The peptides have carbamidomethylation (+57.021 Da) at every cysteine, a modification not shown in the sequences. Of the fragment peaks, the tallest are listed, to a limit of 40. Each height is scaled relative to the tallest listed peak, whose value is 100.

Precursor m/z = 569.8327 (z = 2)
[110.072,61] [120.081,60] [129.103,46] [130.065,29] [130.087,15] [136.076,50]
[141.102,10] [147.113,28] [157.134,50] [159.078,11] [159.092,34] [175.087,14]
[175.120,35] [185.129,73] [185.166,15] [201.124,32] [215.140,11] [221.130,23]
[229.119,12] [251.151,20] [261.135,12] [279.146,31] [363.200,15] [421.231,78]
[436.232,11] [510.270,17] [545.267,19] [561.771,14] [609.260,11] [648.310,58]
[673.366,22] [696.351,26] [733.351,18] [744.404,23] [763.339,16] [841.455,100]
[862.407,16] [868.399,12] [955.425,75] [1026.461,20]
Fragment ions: 175.120 (y1 +R); 673.366 (y6); 744.404 (y7 +A); 841.455 (y8 +P); 421.231 (y8^2); 185.129 (b2 +LA); 157.134 (a2)
Possible sequences:
#1 LALPADLQAAR: high
Monoisotopic mass: 1137.6506 Da | Error: +0.2 ppm | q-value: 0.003 | Species: Danio rerio | Peptide ends: one end was not made by the enzyme

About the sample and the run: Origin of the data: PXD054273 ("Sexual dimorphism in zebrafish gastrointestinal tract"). The sample was taken from Danio rerio. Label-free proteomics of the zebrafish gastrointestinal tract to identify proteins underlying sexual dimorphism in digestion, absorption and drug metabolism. Recorded for this sample: material: gastrointestinal tract. Proteolysis was carried out with trypsin. For these measurements the instrument was Q Exactive HF and fragmentation was done by HCD.